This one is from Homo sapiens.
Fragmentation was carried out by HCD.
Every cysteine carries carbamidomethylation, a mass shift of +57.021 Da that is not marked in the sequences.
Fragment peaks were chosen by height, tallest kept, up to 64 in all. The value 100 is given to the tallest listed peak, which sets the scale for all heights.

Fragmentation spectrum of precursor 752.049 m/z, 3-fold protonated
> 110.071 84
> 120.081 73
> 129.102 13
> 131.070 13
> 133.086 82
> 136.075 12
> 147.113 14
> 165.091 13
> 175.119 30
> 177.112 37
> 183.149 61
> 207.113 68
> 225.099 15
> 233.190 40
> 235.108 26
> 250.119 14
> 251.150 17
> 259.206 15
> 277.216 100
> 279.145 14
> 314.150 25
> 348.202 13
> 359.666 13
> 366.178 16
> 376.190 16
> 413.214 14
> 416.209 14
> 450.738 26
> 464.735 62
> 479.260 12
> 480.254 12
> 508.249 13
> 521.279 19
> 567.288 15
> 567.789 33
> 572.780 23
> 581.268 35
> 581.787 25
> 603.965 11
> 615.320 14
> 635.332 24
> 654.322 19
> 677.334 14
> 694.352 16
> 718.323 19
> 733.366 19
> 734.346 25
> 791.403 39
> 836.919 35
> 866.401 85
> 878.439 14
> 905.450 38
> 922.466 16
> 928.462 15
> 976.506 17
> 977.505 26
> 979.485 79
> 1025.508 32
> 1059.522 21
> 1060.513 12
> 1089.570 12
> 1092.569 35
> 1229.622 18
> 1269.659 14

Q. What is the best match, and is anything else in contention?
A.
1. FSPIHSQLDHLLDPSSFTGR	99%

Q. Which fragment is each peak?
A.
Imm-H 110.071
Imm-F 120.081
y1 175.119
a2 207.113
internal HS 225.099
b2 235.108
internal IH 251.150
b3-H2O 314.150
internal PIH 348.202
internal LDH 366.178
y7++ 376.190
internal LDHL 479.260
y4 480.254
y5 567.288
b10-H2O++ 572.780
b10++ 581.787
y11++ 615.320
y6 654.322
y7-H2O 733.366
y7-NH3 734.346
y15++ 836.919
y8 866.401
y16++ 905.450
y9 979.485
b9 1025.508
y10 1092.569
y11 1229.622

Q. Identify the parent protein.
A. Adenylosuccinate lyase (ADSL, P30566), residues 433 to 452.

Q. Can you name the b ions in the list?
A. b2, b9 and b10.

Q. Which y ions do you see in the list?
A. y1, y4, y5, y6, y7, y8, y9, y10, y11, y15 and y16.

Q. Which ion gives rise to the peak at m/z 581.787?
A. The annotation at m/z 581.787 is b10++, which stands for the first 10 residues (FSPIHSQLDH), charge 2+.